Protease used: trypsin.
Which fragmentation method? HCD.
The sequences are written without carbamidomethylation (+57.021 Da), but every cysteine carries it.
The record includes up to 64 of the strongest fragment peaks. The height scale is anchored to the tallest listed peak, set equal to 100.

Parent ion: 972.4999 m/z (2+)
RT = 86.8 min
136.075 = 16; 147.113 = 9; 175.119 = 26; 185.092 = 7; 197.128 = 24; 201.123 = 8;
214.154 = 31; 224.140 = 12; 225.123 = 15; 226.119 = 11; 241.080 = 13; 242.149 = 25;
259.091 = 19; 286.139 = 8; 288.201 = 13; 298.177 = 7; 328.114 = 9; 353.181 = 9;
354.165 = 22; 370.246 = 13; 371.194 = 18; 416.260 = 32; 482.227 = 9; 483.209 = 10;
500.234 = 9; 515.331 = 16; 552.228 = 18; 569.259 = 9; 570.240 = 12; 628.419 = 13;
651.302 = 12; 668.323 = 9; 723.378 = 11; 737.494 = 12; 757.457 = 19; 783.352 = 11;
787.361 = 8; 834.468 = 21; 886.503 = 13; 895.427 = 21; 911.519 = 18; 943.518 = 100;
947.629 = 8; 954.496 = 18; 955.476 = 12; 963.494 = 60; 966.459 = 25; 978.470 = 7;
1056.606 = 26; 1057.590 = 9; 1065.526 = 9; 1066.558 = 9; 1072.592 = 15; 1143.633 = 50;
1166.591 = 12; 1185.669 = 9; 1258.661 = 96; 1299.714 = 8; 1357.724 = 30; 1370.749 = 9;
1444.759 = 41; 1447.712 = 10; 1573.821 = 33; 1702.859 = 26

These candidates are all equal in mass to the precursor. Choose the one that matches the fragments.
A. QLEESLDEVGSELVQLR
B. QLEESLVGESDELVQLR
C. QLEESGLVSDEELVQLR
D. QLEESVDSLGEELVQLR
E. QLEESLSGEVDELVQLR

Candidate D, QLEESVDSLGEELVQLR. The b and y ion matches total 13 for A, 13 for B, 14 for C, 18 for D and 13 for E.

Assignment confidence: 0.99
Identified fragments: 175.119 (y(1)), 201.123 (SL internal), 214.154 (a(2)), 224.140 (b(2)-H2O), 225.123 (b(2)-NH3), 241.080 (EE-H2O internal), 242.149 (b(2)), 259.091 (EE internal), 288.201 (y(2)), 353.181 (b(3)-H2O), 354.165 (b(3)-NH3), 371.194 (b(3)), 416.260 (y(3)), 482.227 (b(4)-H2O), 483.209 (b(4)-NH3), 500.234 (b(4)), 515.331 (y(4)), 569.259 (b(5)-H2O), 570.240 (b(5)-NH3), 628.419 (y(5)), 668.323 (b(6)-H2O), 757.457 (y(6)), 783.352 (b(7)-H2O), 886.503 (y(7)), 943.518 (y(8)), 963.494 (precursor-H2O^2), 1056.606 (y(9)), 1143.633 (y(10)), 1258.661 (y(11)), 1357.724 (y(12)), 1444.759 (y(13)), 1573.821 (y(14)), 1702.859 (y(15))